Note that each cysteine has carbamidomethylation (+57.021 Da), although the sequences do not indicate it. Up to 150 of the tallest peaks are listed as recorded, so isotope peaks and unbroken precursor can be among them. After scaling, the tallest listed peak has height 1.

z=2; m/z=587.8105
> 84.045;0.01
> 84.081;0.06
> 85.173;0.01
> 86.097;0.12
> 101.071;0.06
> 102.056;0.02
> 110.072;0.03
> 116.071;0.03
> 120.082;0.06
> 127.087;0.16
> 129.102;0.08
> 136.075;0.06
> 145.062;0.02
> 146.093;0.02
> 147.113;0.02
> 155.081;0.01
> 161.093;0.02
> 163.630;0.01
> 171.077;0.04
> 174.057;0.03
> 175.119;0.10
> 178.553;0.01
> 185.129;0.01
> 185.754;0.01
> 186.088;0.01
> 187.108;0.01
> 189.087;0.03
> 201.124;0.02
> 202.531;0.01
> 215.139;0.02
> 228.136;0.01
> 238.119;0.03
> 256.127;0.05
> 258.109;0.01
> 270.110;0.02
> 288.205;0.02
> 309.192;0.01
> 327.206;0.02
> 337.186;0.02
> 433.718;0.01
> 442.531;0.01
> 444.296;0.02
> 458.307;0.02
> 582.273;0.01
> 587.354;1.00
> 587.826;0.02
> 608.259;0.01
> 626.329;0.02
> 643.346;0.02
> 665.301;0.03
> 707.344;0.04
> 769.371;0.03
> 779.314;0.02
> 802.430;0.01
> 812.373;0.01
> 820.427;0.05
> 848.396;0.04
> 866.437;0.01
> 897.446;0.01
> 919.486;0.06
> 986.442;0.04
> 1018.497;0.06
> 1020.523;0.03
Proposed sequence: GPTVLVM[+15.9949]GAEGK
Reliability: 99%
Could also be: none
Formula: C50H87N13O17S | Error: +0.1 ppm | Explained intensity: 28% | Bonds covered: 6 of 11 | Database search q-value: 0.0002 | Source protein: 23S rRNA (guanosine-2'-O-)-methyltransferase RlmB (rlmB, Q9HUM8) | Location: 191-202 | Species: Pseudomonas aeruginosa | Neutral mass: 1173.606 Da | Residues the ladder does not order: G1-P2, M7-G11
Annotated peaks:
  84.045 immonium E-H2O
  84.081 immonium K-NH3
  86.097 immonium L/I
  102.056 immonium E
  127.087 a2
  129.102 y1-H2O
  147.113 y1
  155.081 b2
  187.108 y2-NH3
  228.136 a3
  238.119 b3-H2O
  256.127 b3
  258.109 internal GAE
  337.186 b4-H2O
  608.259 y6
  707.344 y7
  820.427 y8
  919.486 y9
  1020.523 y10

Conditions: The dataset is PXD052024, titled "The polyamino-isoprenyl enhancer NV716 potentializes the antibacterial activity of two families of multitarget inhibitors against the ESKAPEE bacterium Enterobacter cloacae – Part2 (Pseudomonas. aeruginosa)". The specimen is from Pseudomonas aeruginosa BWHPSA046. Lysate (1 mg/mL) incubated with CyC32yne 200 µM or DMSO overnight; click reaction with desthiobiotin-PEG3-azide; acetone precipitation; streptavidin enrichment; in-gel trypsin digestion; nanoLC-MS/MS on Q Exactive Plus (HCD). Digestion of the proteins employed trypsin. Spectra were acquired on Q Exactive Plus. Peaks come from MaxQuant's processed lists, in which most multiply charged fragments are given as 1+.